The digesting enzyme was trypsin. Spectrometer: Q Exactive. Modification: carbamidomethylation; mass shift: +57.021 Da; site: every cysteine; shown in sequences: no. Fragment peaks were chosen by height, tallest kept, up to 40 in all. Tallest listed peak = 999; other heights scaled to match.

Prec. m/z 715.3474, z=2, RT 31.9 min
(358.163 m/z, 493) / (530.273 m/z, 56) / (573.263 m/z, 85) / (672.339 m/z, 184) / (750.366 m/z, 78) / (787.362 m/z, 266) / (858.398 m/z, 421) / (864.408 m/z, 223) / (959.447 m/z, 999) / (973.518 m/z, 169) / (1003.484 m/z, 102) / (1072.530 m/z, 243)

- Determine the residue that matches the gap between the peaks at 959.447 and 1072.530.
  Here the gap is 113.083, a match for leucine or isoleucine (L/I) with its residue mass of 113.084.

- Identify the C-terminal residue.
  That is arginine (R).

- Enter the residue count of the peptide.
  13 residues.

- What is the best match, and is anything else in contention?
  #1 LDEITADVDADPR [0.99]

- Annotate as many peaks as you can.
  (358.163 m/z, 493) b3 / (530.273 m/z, 56) n/a / (573.263 m/z, 85) y5 / (672.339 m/z, 184) y6 / (750.366 m/z, 78) n/a / (787.362 m/z, 266) y7 / (858.398 m/z, 421) y8 / (864.408 m/z, 223) n/a / (959.447 m/z, 999) y9 / (973.518 m/z, 169) n/a / (1003.484 m/z, 102) n/a / (1072.530 m/z, 243) y10

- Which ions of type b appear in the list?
  b3.